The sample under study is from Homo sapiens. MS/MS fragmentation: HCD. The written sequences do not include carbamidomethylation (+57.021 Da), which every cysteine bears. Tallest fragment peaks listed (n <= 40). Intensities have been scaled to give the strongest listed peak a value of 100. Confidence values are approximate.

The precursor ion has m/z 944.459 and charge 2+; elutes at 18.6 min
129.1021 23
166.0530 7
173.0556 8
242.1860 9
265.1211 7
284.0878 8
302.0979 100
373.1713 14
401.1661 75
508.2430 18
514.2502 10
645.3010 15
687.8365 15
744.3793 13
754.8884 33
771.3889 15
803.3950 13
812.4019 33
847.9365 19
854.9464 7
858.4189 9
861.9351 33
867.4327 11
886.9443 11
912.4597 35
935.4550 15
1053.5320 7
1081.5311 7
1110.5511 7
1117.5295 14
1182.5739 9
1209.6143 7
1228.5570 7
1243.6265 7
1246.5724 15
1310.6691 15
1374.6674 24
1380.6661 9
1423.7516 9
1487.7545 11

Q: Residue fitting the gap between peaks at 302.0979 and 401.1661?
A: Measured gap 99.0682 versus residue mass 99.0684: a match to valine (V).

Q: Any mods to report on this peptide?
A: Yes, it is modified: oxidation on M16.

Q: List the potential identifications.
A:
* DGEVIKESKQEHKDVM(ox) (confidence 99%)

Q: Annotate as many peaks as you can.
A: 302.10 b3; 401.17 b4; 912.46 precursor-CH4SO^2+; 812.40 b14^2+; 861.94 b15^2+; 754.89 b13^2+; 1374.67 y11; 508.24 y4; 687.84 y11^2+; 645.30 y5; 1246.57 y10; 1310.67 y11-CH4SO; 935.46 precursor-H2O^2+; 771.39 b7; 1117.53 y9; 373.17 a4; 803.40 b14-H2O^2+; 744.38 y12^2+; 886.94 y15^2+; 1487.75 y12; 514.25 b5; 858.42 b8; 1423.75 y12-CH4SO; 1182.57 y10-CH4SO; 242.19 internal-IK; 1380.67 b12; 284.09 b3-H2O; 173.06 b2; 265.12 y2; 1228.56 y10-H2O; 166.05 y1; 1243.63 b11; 1053.53 y9-CH4SO; 854.95 y15-CH4SO^2+

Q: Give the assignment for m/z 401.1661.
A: mz=401.1661; ion=b4; description=the first 4 residues (DGEV), charge 1+

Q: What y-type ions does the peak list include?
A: y1, y2, y4, y5, y9, y10, y11, y12 and y15.

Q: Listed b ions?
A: b2, b3, b4, b5, b7, b8, b11, b12, b13, b14 and b15.

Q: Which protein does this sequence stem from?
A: Glial fibrillary acidic protein (GFAP, P14136), residues 417 to 432.